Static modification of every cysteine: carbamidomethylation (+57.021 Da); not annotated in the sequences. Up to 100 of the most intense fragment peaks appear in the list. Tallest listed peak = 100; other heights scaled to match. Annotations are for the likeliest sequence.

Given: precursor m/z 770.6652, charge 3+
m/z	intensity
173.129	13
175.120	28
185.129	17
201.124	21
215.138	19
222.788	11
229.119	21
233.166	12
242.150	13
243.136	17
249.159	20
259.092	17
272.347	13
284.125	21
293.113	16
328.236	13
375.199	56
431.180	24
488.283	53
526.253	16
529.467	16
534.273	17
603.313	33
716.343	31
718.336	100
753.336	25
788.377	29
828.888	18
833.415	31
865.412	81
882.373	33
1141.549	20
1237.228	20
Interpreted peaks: y1 = 175.120; y3 = 375.199; y4 = 488.283; y5 = 603.313; y6 = 718.336; y7 = 865.412; b4 = 431.180; b3-H2O = 284.125; b5-H2O = 526.253; internal-LA = 185.129; internal-DL-CO = 201.124; internal-EI-CO = 215.138; internal-DL = 229.119; internal-EI = 243.136; internal-EE = 259.092; internal-YE = 293.113
Candidate peptides:
1. ATEEIYEEFADM[Oxidation]FDDLAER [90%]
Modifications: oxidation on M12; Monoisotopic mass: 2308.9682 Da; Precursor mass error: +2.4 ppm; Intensity explained: 62%; Bond coverage: 7 of 18; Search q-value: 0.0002; Taxon: Helicobacter pylori

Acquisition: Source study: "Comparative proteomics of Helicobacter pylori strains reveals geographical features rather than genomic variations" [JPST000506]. The sample: organism: Helicobacter pylori. Digestion was done with trypsin.